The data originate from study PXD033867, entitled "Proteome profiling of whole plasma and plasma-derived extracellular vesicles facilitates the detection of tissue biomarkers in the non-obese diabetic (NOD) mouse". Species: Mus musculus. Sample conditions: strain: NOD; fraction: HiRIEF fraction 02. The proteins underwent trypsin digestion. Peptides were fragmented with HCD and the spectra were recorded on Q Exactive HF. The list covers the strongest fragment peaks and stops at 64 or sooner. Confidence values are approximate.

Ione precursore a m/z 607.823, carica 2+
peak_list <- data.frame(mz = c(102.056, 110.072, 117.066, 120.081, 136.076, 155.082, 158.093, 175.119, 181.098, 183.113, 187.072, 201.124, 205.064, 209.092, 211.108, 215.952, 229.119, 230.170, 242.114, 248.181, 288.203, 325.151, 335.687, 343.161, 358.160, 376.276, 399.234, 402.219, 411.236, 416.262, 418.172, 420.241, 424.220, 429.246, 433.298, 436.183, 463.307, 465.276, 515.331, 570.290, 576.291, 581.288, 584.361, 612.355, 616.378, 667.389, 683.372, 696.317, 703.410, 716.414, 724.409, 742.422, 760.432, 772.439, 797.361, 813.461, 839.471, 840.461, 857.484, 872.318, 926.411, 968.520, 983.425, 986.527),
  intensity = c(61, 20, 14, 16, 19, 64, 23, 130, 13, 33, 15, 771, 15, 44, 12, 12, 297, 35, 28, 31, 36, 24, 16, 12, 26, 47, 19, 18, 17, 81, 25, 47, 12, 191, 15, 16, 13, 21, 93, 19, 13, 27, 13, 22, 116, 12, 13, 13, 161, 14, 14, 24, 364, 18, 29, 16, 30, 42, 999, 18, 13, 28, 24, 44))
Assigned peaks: 175.119 = y1, 288.203 = y2, 416.262 = y3, 857.484 = y7, 429.246 = y7++, 986.527 = y8, 229.119 = b2, 358.160 = b3, 158.093 = y1-NH3, 399.234 = y3-NH3, 839.471 = y7-H2O, 840.461 = y7-NH3, 420.241 = y7-H2O++, 968.520 = y8-H2O, 211.108 = b2-H2O, 102.056 = a1, 201.124 = a2
Peptide call: (ac)-SVEEQLAQLR [strong]
Mods: acetylation on the N-terminus
Elemental formula: C51H87N15O19
Calculated monoisotopic mass: 1213.6303 Da
Explained intensity: 63%
Observed mass: 1213.631 Da
Residues the ladder does not order: S1-V2, E4-A7